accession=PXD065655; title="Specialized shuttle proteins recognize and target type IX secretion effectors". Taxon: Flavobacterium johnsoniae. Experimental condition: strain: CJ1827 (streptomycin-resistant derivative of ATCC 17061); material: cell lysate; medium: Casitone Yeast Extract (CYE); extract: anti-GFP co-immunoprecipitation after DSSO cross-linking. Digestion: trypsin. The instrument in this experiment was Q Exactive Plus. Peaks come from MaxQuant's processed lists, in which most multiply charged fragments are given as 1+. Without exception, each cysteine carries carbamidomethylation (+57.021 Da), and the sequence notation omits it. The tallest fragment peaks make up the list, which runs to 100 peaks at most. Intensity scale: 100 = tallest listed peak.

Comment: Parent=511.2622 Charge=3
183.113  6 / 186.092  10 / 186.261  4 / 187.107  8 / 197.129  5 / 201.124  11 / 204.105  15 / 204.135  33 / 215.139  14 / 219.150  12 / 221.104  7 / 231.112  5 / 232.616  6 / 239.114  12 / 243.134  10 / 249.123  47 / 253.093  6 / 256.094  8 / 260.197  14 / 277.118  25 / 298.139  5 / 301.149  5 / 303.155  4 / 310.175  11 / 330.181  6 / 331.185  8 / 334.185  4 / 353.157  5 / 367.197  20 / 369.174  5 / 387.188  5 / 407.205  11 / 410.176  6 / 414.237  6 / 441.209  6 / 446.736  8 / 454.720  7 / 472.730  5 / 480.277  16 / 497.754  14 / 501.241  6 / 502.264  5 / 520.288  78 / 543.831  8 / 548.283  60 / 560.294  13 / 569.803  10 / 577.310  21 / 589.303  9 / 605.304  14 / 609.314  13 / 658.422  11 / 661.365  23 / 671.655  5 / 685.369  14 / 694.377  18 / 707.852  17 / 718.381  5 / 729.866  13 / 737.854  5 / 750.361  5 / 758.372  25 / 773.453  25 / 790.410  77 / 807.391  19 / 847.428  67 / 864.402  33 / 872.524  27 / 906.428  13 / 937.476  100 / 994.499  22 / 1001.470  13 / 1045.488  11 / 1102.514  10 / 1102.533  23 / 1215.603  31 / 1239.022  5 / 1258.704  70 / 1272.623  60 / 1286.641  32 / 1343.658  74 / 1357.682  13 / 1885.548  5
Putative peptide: TTILGHSMGGM(+15.99)LAAR [0.50] or TGVESPLGETALNDK picked at isotope +1 [0.05] or TTILGHSM(+15.99)GGMLAAR [0.05]
Neutral mass: 1530.765 Da
Assigned peaks (first sequence): 937.48 [b10-H2O], 1286.64 [b13], 1215.60 [b12], 560.29 [y5-NH3], 1357.68 [b14], 1102.51 [b11]